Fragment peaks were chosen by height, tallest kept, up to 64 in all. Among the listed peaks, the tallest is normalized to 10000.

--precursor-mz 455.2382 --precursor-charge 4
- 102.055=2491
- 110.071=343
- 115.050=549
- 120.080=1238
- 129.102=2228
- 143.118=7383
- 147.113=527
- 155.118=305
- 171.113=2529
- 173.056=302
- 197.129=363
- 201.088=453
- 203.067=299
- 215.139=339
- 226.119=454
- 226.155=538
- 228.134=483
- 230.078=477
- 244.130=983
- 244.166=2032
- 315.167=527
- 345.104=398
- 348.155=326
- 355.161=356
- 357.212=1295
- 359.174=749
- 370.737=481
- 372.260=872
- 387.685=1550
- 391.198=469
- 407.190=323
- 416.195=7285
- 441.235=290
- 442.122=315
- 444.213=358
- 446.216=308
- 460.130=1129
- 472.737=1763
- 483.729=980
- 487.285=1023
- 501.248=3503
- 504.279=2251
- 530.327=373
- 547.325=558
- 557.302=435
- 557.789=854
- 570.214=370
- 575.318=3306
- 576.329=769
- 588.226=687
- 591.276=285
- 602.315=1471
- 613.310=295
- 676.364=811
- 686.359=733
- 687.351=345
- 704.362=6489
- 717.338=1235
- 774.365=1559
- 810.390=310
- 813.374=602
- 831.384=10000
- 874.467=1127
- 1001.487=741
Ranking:
  KDIFAELGLGGDDDKPK, confident
Formula: C80H128N20O28 | Precursor mass error: +1.6 ppm | Share of listed intensity explained: 87% | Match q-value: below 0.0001 | Organism: Akkermansia muciniphila
Annotation:
147.113: y(1)
244.166: y(2)
372.260: y(3)
487.285: y(4)
602.315: y(5)
717.338: y(6)
359.174: y(6)(2+)
774.365: y(7)
387.685: y(7)(2+)
831.384: y(8)
416.195: y(8)(2+)
472.737: y(9)(2+)
1001.487: y(10)
501.248: y(10)(2+)
557.789: y(11)(2+)
244.130: b(2)
357.212: b(3)
504.279: b(4)
575.318: b(5)
704.362: b(6)
874.467: b(8)
129.102: y(1)-H2O
226.155: y(2)-H2O
813.374: y(8)-H2O
407.190: y(8)-H2O(2+)
613.310: y(12)-H2O(2+)
226.119: b(2)-H2O
557.302: b(5)-H2O
547.325: a(5)
676.364: a(6)
115.050: internal-GG
143.118: internal-LG-CO
171.113: internal-LG
173.056: internal-GD
201.088: internal-AE
228.134: internal-GLG
230.078: internal-GGD
345.104: internal-GGDD
348.155: internal-FAE
102.055: imm E
120.080: imm F

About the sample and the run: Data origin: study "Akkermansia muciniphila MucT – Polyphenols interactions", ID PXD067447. Sample from Akkermansia muciniphila ATCC BAA-835. Experimental condition: strain: MucT (ATCC BAA-835); material: cells; medium: basal medium; treatment: vehicle control; time: 21 h. The protein sample was treated with trypsin for digestion. Instrument: Orbitrap Exploris 480 (fragmentation by HCD).